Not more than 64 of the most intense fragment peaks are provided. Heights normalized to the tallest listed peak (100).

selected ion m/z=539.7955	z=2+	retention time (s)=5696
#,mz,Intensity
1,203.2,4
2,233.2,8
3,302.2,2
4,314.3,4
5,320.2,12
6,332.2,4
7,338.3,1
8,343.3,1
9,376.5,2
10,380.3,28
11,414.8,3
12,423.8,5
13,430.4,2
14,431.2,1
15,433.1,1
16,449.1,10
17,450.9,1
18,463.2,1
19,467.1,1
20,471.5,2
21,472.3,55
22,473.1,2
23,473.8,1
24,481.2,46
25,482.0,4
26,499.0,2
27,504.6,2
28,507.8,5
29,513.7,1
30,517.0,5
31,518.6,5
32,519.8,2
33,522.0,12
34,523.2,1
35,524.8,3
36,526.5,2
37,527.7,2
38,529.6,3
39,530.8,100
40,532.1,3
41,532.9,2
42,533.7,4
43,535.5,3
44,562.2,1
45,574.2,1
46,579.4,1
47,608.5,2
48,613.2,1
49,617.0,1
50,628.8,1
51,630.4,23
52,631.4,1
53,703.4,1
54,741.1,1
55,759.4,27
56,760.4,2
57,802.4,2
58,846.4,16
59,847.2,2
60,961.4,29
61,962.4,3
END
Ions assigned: 233.2 [y2 +DV]; 320.2 [y3 +S]; 449.1 [y4 +E]; 630.4 [b4]; 759.4 [b5 +E]; 846.4 [b6 +S]; 961.4 [b7 +D]; 302.2 [y3-H2O]; 530.8 [precursor-H2O++]; 631.4 [b4 iso1]; 760.4 [b5 iso1]; 847.2 [b6 iso1]; 962.4 [b7 iso1]
Peptide: [TMT6plex]-LSSIESDV - 0.99
Formula: C43[13C]4H80N9[15N]O18; Calculated monoisotopic mass: 1077.5757 Da; Matched intensity: 50%; Cleavages seen: 4 of 7; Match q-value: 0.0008; Protein's organism: Mus musculus

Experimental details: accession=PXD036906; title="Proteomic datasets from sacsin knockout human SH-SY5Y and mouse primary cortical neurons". The sample is from Mus musculus. Proteolysis was carried out with trypsin. The spectra were recorded with CID fragmentation. Low-resolution MS/MS; allow 0.5 m/z on fragment masses.